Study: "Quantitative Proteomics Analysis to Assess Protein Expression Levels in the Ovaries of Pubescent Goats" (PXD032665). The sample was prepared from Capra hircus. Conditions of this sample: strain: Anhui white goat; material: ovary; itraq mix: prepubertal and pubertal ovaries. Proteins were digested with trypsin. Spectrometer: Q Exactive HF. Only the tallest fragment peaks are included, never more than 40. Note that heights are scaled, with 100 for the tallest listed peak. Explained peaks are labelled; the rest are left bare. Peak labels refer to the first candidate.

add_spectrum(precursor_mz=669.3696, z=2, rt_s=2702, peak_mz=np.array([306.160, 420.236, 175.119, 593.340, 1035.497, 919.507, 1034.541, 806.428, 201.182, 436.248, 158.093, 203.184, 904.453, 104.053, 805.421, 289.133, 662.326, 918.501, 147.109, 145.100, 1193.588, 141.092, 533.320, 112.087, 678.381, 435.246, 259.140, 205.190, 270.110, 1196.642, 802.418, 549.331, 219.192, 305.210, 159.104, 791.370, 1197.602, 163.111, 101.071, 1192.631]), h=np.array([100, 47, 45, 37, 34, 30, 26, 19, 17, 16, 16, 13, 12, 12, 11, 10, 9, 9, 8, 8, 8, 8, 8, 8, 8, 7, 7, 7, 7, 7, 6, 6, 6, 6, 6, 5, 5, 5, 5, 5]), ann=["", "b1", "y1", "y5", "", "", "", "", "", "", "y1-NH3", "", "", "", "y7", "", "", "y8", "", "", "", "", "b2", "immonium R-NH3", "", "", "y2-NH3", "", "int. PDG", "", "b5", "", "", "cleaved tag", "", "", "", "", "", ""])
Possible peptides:
1. (itraq8)-DLPDGLFTR	99%
Modifications: an iTRAQ 8-plex tag on the N-terminus
Chemical formula: C53[13C]7H96N15[15N]O18
Error: -3.5 ppm
Explained intensity: 34%
Bonds covered: 5 of 8
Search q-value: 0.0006
Observed mass: 1336.725 Da
Order not fixed by the main ion series: P3-D4, L6-T8
Further peaks fit a co-eluting peptide: (itraq8)-MLEQLDMR, charge 2, m/z 670.35; its peaks: y2 306.16, b2 549.33, y5 662.33, b3 678.38, y6 791.37, y7 904.45, b6 1034.54